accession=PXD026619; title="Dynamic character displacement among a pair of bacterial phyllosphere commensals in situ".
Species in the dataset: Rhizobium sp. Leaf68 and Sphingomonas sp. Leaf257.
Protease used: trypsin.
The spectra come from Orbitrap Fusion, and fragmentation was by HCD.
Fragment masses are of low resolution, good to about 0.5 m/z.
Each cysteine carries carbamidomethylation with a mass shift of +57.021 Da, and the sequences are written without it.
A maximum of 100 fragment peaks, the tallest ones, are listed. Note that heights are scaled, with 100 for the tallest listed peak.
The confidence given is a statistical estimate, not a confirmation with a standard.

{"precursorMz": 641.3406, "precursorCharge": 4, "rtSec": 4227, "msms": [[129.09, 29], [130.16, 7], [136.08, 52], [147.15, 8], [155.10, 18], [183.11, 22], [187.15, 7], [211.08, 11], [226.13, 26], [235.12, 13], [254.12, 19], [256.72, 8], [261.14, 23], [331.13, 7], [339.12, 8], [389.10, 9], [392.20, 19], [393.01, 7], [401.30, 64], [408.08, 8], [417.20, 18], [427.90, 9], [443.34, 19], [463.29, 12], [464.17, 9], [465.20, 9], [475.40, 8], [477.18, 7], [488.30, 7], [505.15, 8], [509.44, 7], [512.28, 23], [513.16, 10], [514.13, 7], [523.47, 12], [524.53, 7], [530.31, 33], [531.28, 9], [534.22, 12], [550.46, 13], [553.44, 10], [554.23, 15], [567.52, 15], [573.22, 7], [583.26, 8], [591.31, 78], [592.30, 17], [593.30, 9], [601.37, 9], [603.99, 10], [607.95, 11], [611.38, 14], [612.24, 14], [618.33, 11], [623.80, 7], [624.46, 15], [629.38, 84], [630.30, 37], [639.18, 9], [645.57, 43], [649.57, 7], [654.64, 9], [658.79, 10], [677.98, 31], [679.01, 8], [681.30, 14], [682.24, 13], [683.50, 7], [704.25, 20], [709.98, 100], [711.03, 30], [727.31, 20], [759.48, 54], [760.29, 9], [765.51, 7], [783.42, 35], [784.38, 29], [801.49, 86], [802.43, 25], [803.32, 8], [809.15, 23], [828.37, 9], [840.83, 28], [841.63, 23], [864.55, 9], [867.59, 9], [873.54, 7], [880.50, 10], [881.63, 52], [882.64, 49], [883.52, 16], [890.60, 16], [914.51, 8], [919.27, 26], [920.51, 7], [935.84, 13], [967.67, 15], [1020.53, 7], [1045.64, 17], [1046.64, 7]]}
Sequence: KGGTVSVPGVYVGM[Oxidation]GDKLPIGAAMNK
Probability: 99%
Mods: oxidation on M14
Elemental formula: C112H188N30O34S2
Calculated mass: 2561.3346 Da
Precursor error: -0.5 ppm
Explained intensity: 60%
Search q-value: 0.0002
Protein match: Glutathione-dependent formaldehyde dehydrogenase (HKX05_19815, A0A7Y7QYK4)
Protein positions: 301-326
Stretches of unproven order: K1-V5, V10-Y11, M14-K17
Fragment ions:
- 129.09: y1-H2O
- 136.08: immonium Y
- 147.15: y1
- 226.13: b3-NH3
- 261.14: y2
- 392.20: y3
- 393.01: y3 iso1
- 401.30: y8++
- 443.34: b5
- 463.29: y4
- 512.28: b6-H2O
- 513.16: b6-H2O iso1
- 523.47: b11++
- 530.31: b6
- 531.28: b6 iso1
- 534.22: y5
- 591.31: y6
- 592.30: y6 iso1
- 601.37: b13++ or a7
- 611.38: b7-H2O
- 629.38: b7
- 630.30: b7 iso1
- 645.57: y19+++
- 681.30: y13++
- 704.25: y7
- 709.98: y14++
- 759.48: y15++
- 765.51: b9-H2O
- 783.42: b9
- 801.49: y8
- 802.43: y8 iso1
- 864.55: b10-H2O
- 881.63: b18++
- 890.60: y17++
- 914.51: y9
- 919.27: y18++
- 967.67: y19++
- 1045.64: b11
- 1046.64: b11 iso1